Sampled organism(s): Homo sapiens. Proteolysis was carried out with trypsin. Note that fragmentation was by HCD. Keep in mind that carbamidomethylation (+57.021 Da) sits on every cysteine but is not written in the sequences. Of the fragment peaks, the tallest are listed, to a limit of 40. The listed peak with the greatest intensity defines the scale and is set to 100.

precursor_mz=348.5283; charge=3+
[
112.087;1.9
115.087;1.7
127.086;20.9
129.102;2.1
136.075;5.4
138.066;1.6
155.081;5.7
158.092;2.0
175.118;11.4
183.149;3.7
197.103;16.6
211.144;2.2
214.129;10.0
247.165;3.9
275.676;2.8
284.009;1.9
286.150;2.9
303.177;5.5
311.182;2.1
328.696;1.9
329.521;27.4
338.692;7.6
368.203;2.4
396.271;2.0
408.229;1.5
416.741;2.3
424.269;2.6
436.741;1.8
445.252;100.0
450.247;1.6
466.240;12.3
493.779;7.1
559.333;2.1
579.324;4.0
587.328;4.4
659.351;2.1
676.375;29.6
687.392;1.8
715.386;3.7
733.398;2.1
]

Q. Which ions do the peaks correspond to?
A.
- y1 +R, 175.118
- y2 +Q, 303.177
- y3 +Y, 466.240
- y4 +L, 579.324
- y5 +P, 676.375
- y5++, 338.692
- y6++ +R, 416.741
- y7++ +G, 445.252
- y8++ +P, 493.779
- y8+++, 329.521
- b2 +GP, 155.081
- b4 +GR, 368.203
- y1-NH3, 158.092
- y2-NH3, 286.150
- y5-NH3, 659.351
- y6-NH3++, 408.229
- y7-NH3++, 436.741
- a2, 127.086
- int. PL-CO, 183.149
- int. PL, 211.144
- int. GR, 214.129
- int. PGR, 311.182
- int. GRPL, 424.269
- immonium R-NH3, 112.087
- immonium Y, 136.075

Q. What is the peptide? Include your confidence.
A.
1. GPGRPLYQR (very strong)